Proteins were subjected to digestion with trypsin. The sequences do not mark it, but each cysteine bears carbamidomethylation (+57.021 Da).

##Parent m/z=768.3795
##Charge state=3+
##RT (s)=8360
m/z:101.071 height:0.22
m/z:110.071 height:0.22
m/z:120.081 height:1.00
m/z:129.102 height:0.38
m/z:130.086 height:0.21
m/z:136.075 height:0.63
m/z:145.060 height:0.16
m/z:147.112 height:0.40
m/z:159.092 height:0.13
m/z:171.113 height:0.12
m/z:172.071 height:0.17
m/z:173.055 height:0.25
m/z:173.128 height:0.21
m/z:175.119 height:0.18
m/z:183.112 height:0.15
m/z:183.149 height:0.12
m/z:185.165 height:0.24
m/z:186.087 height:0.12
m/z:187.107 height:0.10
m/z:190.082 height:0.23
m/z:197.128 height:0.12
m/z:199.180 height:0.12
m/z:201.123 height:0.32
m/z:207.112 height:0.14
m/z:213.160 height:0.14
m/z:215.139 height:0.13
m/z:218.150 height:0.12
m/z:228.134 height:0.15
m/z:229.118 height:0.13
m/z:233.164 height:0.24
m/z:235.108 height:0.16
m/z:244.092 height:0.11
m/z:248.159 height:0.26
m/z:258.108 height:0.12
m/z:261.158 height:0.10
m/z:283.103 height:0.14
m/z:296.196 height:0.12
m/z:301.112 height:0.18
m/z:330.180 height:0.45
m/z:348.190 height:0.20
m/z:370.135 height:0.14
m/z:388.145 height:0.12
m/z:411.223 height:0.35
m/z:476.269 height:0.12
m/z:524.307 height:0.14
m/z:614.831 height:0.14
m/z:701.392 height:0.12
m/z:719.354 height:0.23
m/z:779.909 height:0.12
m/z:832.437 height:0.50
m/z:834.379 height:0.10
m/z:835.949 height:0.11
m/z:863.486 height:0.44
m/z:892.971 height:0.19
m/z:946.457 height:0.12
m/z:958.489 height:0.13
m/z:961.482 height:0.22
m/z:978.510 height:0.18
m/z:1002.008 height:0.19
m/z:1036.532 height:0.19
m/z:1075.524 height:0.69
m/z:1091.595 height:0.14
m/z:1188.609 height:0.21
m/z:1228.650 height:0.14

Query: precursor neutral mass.
Neutral mass = 3 × (m/z − 1.00728) = 2302.117 Da.

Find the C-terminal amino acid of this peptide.
Lysine (K)

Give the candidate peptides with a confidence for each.
DGQSMNLDLTHLDPEIIYTK
Confidence: confident

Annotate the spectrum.
101.071 = Imm-Q, 110.071 = Imm-H, 129.102 = y(1)-H2O, 130.086 = y(1)-NH3, 136.075 = Imm-Y, 145.060 = a(2), 147.112 = y(1), 173.055 = b(2), 248.159 = y(2), 283.103 = b(3)-H2O, 301.112 = b(3), 370.135 = b(4)-H2O, 388.145 = b(4), 411.223 = y(3), 524.307 = y(4), 614.831 = y(10)^2+, 835.949 = y(14)^2+, 863.486 = y(7), 892.971 = y(15)^2+, 958.489 = y(16)^2+, 961.482 = y(8)-NH3, 978.510 = y(8), 1002.008 = y(17)^2+, 1091.595 = y(9), 1228.650 = y(10)

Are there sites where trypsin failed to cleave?
No, none.

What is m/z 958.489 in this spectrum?
m/z 958.489 is identified as y(16)^2+, representing the last 16 residues (MNLDLTHLDPEIIYTK), charge 2+.

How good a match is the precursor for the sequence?
The error is +0.7 ppm, given a calculated m/z of 768.3790.

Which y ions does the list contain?
y1, y2, y3, y4, y7, y8, y9, y10, y14, y15, y16 and y17.